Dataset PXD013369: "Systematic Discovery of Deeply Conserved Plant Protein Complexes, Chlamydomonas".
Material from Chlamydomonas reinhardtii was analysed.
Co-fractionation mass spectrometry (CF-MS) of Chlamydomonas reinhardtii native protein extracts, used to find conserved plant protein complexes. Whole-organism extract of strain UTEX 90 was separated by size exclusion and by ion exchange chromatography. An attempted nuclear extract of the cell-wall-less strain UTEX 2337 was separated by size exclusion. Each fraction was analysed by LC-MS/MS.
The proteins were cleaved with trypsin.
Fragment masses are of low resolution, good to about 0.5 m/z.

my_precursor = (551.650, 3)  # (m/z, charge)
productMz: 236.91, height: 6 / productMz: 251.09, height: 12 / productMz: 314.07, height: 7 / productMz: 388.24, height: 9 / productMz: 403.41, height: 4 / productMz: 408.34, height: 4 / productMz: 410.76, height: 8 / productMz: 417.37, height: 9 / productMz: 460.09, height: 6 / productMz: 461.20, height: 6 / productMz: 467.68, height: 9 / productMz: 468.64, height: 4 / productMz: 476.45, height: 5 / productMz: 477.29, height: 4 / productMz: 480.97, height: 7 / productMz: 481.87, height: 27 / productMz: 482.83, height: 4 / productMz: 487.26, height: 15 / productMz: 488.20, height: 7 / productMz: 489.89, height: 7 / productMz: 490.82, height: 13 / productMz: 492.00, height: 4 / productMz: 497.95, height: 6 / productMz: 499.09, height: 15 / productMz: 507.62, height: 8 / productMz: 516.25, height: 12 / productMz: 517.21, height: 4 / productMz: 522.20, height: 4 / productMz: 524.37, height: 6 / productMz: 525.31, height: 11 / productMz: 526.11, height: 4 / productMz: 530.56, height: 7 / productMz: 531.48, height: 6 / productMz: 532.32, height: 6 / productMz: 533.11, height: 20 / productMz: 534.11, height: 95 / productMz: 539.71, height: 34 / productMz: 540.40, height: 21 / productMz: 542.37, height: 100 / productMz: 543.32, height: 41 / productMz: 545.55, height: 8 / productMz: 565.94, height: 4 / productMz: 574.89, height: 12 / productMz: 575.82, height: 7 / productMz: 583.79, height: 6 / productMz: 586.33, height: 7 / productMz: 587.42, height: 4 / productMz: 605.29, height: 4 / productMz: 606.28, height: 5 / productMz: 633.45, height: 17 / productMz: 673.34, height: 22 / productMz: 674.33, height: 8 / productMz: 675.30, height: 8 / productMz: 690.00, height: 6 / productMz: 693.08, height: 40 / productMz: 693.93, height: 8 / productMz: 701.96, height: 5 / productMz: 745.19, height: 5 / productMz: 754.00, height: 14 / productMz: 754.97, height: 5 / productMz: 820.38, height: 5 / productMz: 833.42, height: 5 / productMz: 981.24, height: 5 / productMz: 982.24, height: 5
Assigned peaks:
388.24,y3 +IQK
487.26,y4 +V
586.33,y5 +V
673.34,y6 +S
820.38,y7 +F
410.76,y7^2
489.89,y9^2 +GT
539.71,y10^2 +V
701.96,y13^2 +PEV
251.09,b2 +LH
675.30,b6
833.42,b8 +GT
417.37,b8^2
490.82,b9^2 +F
534.11,b10^2 +S
583.79,b11^2 +V
633.45,b12^2 +V
690.00,b13^2 +I
754.00,b14^2 +Q
693.08,y13-H2O^2
481.87,b9-H2O^2
525.31,b10-H2O^2
574.89,b11-H2O^2
674.33,y6 iso1
Assignment: LHPEVVGTFSVVIQK (almost certain, 99%)
Elemental formula: C77H125N19O21; Monoisotopic mass: 1651.9297 Da; Backbone bonds with an ion: 10 of 14; Protein: Large ribosomal subunit protein bL9c (CHLRE_12g556050v5, A0A2K3D5T7); Position in protein: 169-183; Species: Chlamydomonas reinhardtii; Order not shown by the fragments: L1-H2, P3-V5, G7-T8